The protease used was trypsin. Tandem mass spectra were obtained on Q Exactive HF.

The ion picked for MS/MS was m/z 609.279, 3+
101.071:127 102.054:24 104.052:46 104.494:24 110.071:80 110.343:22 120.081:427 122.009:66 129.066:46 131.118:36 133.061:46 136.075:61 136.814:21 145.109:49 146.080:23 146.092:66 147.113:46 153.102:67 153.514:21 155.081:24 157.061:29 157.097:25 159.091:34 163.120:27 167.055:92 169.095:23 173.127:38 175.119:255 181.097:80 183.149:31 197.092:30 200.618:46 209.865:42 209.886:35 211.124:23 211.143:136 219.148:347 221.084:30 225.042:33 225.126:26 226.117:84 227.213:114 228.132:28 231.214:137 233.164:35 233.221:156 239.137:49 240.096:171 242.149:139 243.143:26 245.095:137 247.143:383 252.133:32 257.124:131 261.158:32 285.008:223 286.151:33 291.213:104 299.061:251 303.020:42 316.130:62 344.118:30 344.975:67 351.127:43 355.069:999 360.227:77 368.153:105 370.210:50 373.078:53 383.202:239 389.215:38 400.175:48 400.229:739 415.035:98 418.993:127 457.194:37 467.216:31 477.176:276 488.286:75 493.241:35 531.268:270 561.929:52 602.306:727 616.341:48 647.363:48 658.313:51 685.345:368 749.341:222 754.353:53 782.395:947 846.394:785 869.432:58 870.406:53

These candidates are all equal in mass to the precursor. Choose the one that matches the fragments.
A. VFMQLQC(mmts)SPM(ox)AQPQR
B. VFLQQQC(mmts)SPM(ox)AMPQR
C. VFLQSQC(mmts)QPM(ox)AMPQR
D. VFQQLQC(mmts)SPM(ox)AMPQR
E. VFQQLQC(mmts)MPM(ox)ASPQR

Answer: B
Ion types: b and y; matched: 4 for A, 12 for B, 10 for C, 10 for D and 6 for E.

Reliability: 99%
Explained peaks: 101.071 imm Q, 104.052 imm M, 120.081 imm F, 175.119 y1, 200.618 y3²⁺, 219.148 a2, 247.143 b2, 286.151 y2-NH3, 316.130 PM(ox)A internal, 360.227 b3, 370.210 LQQ internal, 383.202 y3-NH3, 389.215 FLQ internal, 400.229 y3, 467.216 y8²⁺, 488.286 b4, 531.268 y4, 602.306 y5, 616.341 b5, 685.345 y6-CH4SO, 749.341 y6, 782.395 y7-CH4SO, 846.394 y7, 869.432 y8-CH4SO